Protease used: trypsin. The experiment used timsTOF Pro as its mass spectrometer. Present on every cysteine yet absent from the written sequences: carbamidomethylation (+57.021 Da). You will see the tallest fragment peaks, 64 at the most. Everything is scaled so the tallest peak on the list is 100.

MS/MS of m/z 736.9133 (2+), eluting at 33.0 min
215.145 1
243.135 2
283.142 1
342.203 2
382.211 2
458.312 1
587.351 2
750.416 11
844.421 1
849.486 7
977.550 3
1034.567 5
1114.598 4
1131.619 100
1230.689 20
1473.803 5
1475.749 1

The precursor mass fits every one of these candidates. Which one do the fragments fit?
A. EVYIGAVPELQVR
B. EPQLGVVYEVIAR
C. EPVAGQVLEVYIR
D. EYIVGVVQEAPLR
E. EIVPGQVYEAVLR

E

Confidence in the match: high
Peak identities: y4 = 458.312; y5 = 587.351; y6 = 750.416; y7 = 849.486; y8 = 977.550; y9 = 1034.567; y10 = 1131.619; y11 = 1230.689; b2 = 243.135; b3 = 342.203; y10-NH3 = 1114.598; int PGQ = 283.142; int VPGQ = 382.211